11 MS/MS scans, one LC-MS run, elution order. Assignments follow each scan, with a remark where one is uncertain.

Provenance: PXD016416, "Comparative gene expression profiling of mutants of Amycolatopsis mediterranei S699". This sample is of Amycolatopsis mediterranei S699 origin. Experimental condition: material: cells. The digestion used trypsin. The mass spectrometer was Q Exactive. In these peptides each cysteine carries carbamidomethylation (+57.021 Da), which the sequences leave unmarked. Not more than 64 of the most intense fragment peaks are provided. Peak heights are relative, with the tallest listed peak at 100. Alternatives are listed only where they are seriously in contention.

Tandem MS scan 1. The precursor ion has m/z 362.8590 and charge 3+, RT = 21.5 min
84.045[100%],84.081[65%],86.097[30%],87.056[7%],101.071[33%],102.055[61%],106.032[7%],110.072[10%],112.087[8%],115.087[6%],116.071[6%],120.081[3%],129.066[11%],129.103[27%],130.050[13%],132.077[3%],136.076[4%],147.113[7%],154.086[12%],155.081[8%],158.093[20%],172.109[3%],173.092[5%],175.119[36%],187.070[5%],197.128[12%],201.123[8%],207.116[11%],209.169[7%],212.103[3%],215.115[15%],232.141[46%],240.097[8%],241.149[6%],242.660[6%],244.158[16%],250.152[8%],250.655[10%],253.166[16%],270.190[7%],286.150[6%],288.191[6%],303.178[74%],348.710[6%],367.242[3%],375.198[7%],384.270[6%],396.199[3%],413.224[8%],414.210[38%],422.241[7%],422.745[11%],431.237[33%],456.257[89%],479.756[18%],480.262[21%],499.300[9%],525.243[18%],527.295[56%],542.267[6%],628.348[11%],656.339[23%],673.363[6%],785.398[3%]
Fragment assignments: 84.045 -> imm E-H2O; 86.097 -> imm L/I; 101.071 -> imm Q; 102.055 -> imm E; 112.087 -> imm R-NH3; 129.066 -> internal-AG; 158.093 -> y1-NH3; 175.119 -> y1; 187.070 -> internal-AD; 215.115 -> y2-NH3; 232.141 -> y2; 253.166 -> b2-NH3; 270.190 -> b2; 286.150 -> y3-NH3; 303.178 -> y3; 413.224 -> y4-H2O; 414.210 -> y4-NH3; 431.237 -> y4; 456.257 -> b4; 499.300 -> a5; 527.295 -> b5; 542.267 -> y5-H2O; 656.339 -> b6
ID: LRADAEQAGR
ID confidence: firm
Share of listed intensity explained: 64%
Bond coverage: 7 of 9
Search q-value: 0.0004
Protein match: Monooxygenase (RAM_07135, A0A9R0NSQ1)
Position in protein: 222-231

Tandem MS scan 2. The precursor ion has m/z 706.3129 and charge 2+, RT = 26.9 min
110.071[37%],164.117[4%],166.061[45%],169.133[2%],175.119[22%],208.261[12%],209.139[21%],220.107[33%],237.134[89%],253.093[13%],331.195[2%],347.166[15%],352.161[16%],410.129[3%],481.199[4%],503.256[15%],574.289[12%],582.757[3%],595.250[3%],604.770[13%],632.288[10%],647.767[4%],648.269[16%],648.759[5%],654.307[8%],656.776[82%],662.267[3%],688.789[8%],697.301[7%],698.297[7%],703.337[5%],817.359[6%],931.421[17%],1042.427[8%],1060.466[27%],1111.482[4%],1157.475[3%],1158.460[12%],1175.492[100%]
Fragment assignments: 110.071 -> imm H; 175.119 -> y1; 209.139 -> a2; 237.134 -> b2; 253.093 -> internal-HD; 347.166 -> y3; 352.161 -> b3; 481.199 -> b4; 503.256 -> y5; 574.289 -> y6; 595.250 -> b5; 647.767 -> y12-H2O++; 648.269 -> y12-NH3++; 656.776 -> y12++; 697.301 -> precursor-H2O++; 703.337 -> y7; 931.421 -> y9; 1060.466 -> y10; 1157.475 -> y11-H2O; 1158.460 -> y11-NH3; 1175.492 -> y11
ID: VHDENNEAGVGDR
ID confidence: firm
Share of listed intensity explained: 75%
Bond coverage: 10 of 12
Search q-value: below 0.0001
Protein match: Small ribosomal subunit protein uS17 (rpsQ, A0A9R0U646)
Position in protein: 55-67

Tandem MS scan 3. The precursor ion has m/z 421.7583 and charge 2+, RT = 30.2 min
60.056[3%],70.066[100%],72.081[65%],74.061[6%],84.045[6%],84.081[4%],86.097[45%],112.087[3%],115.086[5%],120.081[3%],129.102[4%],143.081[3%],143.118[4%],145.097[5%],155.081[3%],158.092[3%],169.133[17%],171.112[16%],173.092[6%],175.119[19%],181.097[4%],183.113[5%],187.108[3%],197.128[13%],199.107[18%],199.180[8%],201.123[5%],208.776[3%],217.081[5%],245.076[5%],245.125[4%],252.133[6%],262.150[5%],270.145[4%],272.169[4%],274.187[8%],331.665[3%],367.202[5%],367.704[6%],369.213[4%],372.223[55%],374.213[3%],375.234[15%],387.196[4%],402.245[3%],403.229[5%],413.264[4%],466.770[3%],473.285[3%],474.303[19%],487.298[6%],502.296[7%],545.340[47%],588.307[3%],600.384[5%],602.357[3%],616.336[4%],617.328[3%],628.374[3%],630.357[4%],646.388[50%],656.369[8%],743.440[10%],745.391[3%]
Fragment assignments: 70.066 -> imm P; 72.081 -> imm V; 74.061 -> imm T; 86.097 -> imm L/I; 112.087 -> imm R-NH3; 143.118 -> internal-AV-CO; 145.097 -> internal-TA-CO; 155.081 -> internal-TA-H2O; 158.092 -> y1-NH3; 169.133 -> a2; 171.112 -> internal-AV; 173.092 -> internal-TA; 175.119 -> y1; 181.097 -> internal-PT-H2O; 183.113 -> internal-LS-H2O; 197.128 -> b2; 199.107 -> internal-PT; 201.123 -> internal-LS; 245.125 -> y2-NH3; 252.133 -> internal-PTA-H2O; 262.150 -> y2; 270.145 -> internal-PTA; 369.213 -> b4; 372.223 -> y7++; 375.234 -> y3; 474.303 -> y4; 545.340 -> y5; 628.374 -> y6-H2O; 646.388 -> y6; 743.440 -> y7
ID: VPTAVLSR
ID confidence: firm
Share of listed intensity explained: 79%
Bond coverage: 7 of 7
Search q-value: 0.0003
Protein match: Molybdenum cofactor biosynthesis protein B (RAM_43735, A0A9R0UDL0)
Position in protein: 106-113

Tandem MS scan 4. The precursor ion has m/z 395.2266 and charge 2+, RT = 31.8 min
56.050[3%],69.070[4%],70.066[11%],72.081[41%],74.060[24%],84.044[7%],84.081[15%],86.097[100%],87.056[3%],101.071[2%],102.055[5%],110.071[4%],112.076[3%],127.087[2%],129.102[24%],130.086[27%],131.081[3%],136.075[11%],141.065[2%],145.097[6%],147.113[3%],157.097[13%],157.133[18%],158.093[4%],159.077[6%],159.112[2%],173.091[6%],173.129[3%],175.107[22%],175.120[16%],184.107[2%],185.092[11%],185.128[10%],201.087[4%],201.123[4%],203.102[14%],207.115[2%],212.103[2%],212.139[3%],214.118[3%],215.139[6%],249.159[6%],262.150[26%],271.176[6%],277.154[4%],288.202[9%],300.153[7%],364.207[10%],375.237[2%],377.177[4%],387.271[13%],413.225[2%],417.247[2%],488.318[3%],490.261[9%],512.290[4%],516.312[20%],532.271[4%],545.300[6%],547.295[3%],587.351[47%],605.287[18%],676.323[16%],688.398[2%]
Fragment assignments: 72.081 -> imm V; 74.060 -> a1; 84.044 -> imm E-H2O; 86.097 -> imm L/I; 102.055 -> imm E; 145.097 -> internal-TA-CO; 158.093 -> y1-NH3; 173.091 -> internal-TA; 175.107 -> a2; 175.120 -> y1; 185.092 -> b2-H2O; 201.087 -> internal-AE; 203.102 -> b2; 271.176 -> y2-NH3; 288.202 -> y2; 300.153 -> internal-AEV; 387.271 -> y3; 516.312 -> y4; 587.351 -> y5; 688.398 -> y6
ID: TTAEVLR
ID confidence: firm
Share of listed intensity explained: 54%
Bond coverage: 6 of 6
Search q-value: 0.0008
Protein match: Cyclic pyranopterin monophosphate synthase (moaC, A0A9R0P6Q7)
Position in protein: 36-42

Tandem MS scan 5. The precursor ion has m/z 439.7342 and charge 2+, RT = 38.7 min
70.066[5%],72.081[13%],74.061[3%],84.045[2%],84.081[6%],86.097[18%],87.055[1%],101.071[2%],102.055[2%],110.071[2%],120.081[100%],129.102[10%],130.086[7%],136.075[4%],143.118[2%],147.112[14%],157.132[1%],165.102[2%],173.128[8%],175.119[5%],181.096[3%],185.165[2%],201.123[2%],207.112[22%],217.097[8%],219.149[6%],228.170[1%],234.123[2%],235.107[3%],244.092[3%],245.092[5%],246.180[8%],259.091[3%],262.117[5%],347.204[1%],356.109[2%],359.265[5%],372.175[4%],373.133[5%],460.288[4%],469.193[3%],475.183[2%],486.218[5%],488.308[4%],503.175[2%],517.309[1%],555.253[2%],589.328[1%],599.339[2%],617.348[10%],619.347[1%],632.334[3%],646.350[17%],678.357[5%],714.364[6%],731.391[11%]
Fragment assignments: 72.081 -> imm V; 84.045 -> imm E-H2O; 84.081 -> imm K-NH3; 86.097 -> imm L/I; 87.055 -> imm N; 102.055 -> imm E; 120.081 -> imm F; 129.102 -> y1-H2O; 130.086 -> y1-NH3; 147.112 -> y1; 228.170 -> y2-H2O; 234.123 -> a2; 244.092 -> internal-NE; 245.092 -> b2-NH3; 246.180 -> y2; 259.091 -> internal-EE; 262.117 -> b2; 359.265 -> y3; 372.175 -> internal-EEL; 373.133 -> internal-NEE; 486.218 -> internal-NEEL; 488.308 -> y4; 503.175 -> b4-NH3; 599.339 -> y5-H2O; 617.348 -> y5; 714.364 -> y6-NH3; 731.391 -> y6
ID: FNEELVK
ID confidence: firm
Share of listed intensity explained: 67%
Bond coverage: 6 of 6
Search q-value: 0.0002
Protein match: YCII-related domain-containing protein (RAM_44370, A0A9R0P6R4)
Position in protein: 30-36
Probably co-isolated: SFGEITAR (2+), giving 175.119 -> y1; 235.107 -> b2; 347.204 -> y3; 460.288 -> y4; 589.328 -> y5; 646.350 -> y6

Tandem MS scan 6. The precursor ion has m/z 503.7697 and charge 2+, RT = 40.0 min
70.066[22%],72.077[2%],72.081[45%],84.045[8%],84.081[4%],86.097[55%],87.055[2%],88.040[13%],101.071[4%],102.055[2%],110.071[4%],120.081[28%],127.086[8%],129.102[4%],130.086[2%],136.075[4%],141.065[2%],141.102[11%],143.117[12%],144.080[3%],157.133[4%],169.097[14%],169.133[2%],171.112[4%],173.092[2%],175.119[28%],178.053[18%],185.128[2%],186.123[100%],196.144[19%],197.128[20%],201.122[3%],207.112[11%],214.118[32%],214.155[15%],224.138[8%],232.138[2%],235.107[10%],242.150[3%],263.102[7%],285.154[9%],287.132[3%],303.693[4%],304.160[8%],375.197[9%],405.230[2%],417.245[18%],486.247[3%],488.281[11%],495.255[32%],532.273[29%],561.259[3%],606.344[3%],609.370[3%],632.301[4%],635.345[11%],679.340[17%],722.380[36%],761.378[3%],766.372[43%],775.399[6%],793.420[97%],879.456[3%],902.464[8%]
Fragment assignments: 72.081 -> imm V; 84.045 -> imm E-H2O; 86.097 -> imm L/I; 87.055 -> a1; 102.055 -> imm E; 120.081 -> imm F; 143.117 -> internal-VA-CO; 157.133 -> internal-LA-CO; 171.112 -> internal-VA; 175.119 -> y1; 185.128 -> internal-LA; 186.123 -> a2; 207.112 -> internal-SF-CO; 214.118 -> b2; 235.107 -> internal-SF; 285.154 -> b3; 287.132 -> y2-NH3; 304.160 -> y2; 375.197 -> y3; 488.281 -> y4; 495.255 -> precursor-NH3++; 635.345 -> y5; 722.380 -> y6; 775.399 -> y7-H2O; 793.420 -> y7
ID: NVASFLAER
ID confidence: firm
Share of listed intensity explained: 62%
Bond coverage: 7 of 8
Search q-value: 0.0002
Protein match: Proline racemase (RAM_16455, A0A9R0NW61)
Position in protein: 144-152
Probably co-isolated: QLSFDIER (2+), giving 242.150 -> b2; 417.245 -> y3; 532.273 -> y4; 679.340 -> y5; 766.372 -> y6; 879.456 -> y7

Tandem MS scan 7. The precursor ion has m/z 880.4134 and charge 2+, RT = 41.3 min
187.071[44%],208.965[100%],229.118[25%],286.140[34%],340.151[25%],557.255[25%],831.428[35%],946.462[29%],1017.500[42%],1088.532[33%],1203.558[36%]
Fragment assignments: 187.071 -> b2; 229.118 -> internal-EV; 286.140 -> b3; 557.255 -> b6; 831.428 -> y7; 946.462 -> y8; 1017.500 -> y9; 1088.532 -> y10; 1203.558 -> y11
ID: GEVEAADAADGLELM(ox)RP
ID confidence: good
Share of listed intensity explained: 71%
Bond coverage: 7 of 16
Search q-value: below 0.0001
Protein match: phosphoserine phosphatase (RAM_39705, A0A9R0UD34)
Position in protein: 393-409

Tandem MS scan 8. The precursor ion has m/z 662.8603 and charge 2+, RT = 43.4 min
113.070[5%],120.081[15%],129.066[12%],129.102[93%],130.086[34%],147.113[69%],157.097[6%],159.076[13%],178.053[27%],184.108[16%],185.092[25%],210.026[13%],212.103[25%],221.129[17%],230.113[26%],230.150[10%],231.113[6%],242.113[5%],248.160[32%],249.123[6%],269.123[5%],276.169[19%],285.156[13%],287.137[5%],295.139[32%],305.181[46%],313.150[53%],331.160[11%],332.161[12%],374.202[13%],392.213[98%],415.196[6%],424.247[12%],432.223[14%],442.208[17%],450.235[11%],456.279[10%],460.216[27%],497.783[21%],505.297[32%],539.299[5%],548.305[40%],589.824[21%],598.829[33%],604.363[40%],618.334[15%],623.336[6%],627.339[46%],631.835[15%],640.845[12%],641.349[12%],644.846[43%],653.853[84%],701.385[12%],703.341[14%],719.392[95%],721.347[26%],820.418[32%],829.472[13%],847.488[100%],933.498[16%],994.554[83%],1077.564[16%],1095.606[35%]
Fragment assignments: 120.081 -> imm F; 129.066 -> b2; 129.102 -> y1-H2O; 130.086 -> y1-NH3; 147.113 -> y1; 159.076 -> internal-GT; 212.103 -> b3-H2O; 221.129 -> internal-TF-CO; 230.113 -> b3; 230.150 -> y2-H2O; 231.113 -> internal-TF-H2O; 248.160 -> y2; 249.123 -> internal-TF; 276.169 -> internal-FK; 305.181 -> y3; 313.150 -> b4-H2O; 331.160 -> b4; 374.202 -> y4-H2O; 392.213 -> y4; 424.247 -> y8++; 456.279 -> internal-KDVI; 460.216 -> b5-H2O; 497.783 -> y9++; 505.297 -> y5; 539.299 -> y10-H2O++; 548.305 -> y10++; 589.824 -> y11-H2O++; 598.829 -> y11++; 604.363 -> y6; 618.334 -> y12-H2O++; 627.339 -> y12++; 653.853 -> precursor-H2O++; 701.385 -> y7-H2O; 703.341 -> b7-H2O; 719.392 -> y7; 721.347 -> b7; 820.418 -> b8; 829.472 -> y8-H2O; 847.488 -> y8; 933.498 -> b9; 994.554 -> y9; 1077.564 -> b11; 1095.606 -> y10
ID: AGTTFKDVISGTK
ID confidence: firm
Share of listed intensity explained: 83%
Bond coverage: 12 of 12
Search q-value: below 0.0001

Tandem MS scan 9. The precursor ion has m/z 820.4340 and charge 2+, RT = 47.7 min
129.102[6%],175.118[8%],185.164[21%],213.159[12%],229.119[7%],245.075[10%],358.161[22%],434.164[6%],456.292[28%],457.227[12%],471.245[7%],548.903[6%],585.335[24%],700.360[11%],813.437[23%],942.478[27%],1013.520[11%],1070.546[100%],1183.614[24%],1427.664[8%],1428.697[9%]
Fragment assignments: 175.118 -> y1; 185.164 -> a2; 213.159 -> b2; 229.119 -> internal-LD; 245.075 -> internal-DE; 358.161 -> internal-LDE; 456.292 -> y4; 457.227 -> b4; 471.245 -> internal-LDEL; 585.335 -> y5; 700.360 -> y6; 813.437 -> y7; 942.478 -> y8; 1013.520 -> y9; 1070.546 -> y10; 1183.614 -> y11
ID: VLDELGAELDEPIAR
ID confidence: firm
Share of listed intensity explained: 91%
Bond coverage: 10 of 14
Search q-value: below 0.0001
Protein match: Phosphoesterase, RecJ-like protein (RAM_32450, A0A9R0P279)
Position in protein: 144-158

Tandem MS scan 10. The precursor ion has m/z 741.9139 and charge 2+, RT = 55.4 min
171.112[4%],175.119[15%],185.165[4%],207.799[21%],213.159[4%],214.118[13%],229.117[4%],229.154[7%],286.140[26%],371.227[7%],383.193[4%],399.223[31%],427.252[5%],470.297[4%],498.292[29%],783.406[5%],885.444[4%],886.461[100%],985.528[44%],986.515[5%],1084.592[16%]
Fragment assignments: 171.112 -> b2; 175.119 -> y1; 185.165 -> internal-LV-CO; 213.159 -> internal-LV; 229.117 -> internal-DL; 286.140 -> b3; 371.227 -> a4; 399.223 -> b4; 427.252 -> internal-DLVV; 470.297 -> a5; 498.292 -> b5; 886.461 -> y8; 985.528 -> y9; 1084.592 -> y10
ID: VADLVVPLVTDADR
ID confidence: good
Share of listed intensity explained: 83%
Bond coverage: 6 of 13
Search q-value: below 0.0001
Protein match: UDP-N-acetylglucosamine--N-acetylmuramyl-(pentapeptide) pyrophosphoryl-undecaprenol N-acetylglucosamine transferase (murG, A0A9R0P282)
Position in protein: 331-344

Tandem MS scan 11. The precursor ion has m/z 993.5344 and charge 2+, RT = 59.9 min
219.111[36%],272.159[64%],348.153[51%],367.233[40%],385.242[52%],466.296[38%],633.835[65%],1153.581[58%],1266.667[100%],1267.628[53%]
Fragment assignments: 219.111 -> internal-FA; 272.159 -> b3; 348.153 -> internal-FAE; 367.233 -> b4-H2O; 385.242 -> b4; 466.296 -> b5-H2O; 1153.581 -> b13; 1266.667 -> b14
ID: TVALVSGGNADPALFAEILAG
ID confidence: tentative